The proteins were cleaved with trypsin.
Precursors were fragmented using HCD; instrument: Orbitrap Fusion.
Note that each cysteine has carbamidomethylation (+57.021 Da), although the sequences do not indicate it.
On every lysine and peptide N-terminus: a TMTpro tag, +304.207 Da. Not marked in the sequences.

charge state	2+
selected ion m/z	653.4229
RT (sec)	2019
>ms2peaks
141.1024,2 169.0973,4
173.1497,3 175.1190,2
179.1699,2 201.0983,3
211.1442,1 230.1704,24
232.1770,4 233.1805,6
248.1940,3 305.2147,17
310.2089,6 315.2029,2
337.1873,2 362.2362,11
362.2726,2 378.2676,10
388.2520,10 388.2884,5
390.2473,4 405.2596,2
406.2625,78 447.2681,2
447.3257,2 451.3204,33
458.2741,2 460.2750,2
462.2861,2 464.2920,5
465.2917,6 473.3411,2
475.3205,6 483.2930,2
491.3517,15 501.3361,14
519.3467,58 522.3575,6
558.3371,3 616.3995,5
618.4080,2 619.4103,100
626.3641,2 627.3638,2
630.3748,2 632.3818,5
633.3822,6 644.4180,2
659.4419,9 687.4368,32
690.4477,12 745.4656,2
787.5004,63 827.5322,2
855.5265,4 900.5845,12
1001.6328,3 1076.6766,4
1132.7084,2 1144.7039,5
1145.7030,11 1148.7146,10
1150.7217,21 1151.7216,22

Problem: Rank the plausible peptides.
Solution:
- TLPAPAK, almost certain

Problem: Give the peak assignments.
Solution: 451.3204 is y(1)+; 522.3575 is y(2)+; 619.4103 is y(3)+; 690.4477 is y(4)+; 787.5004 is y(5)+; 900.5845 is y(6)+; 406.2625 is b(1)+; 519.3467 is b(2)+; 616.3995 is b(3)+; 687.4368 is b(4)+; 855.5265 is b(6)+; 501.3361 is b(2)-H2O+; 378.2676 is a(1)+; 491.3517 is a(2)+; 659.4419 is a(4)+; 827.5322 is a(6)+; 644.4180 is precursor-H2O++; 141.1024 is internal PA-CO; 169.0973 is internal PA; 211.1442 is internal LP; 337.1873 is internal PAPA; 305.2147 is intact tag

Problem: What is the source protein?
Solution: Copine-1 (Cpne1, D4A1R8), residues 522 to 528.

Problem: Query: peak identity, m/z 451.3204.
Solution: The peak at m/z 451.3204 is y(1)+: the last residue (K), charge 1+.

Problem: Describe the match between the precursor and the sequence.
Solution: Theoretical m/z 653.4229; mass error -0.1 ppm.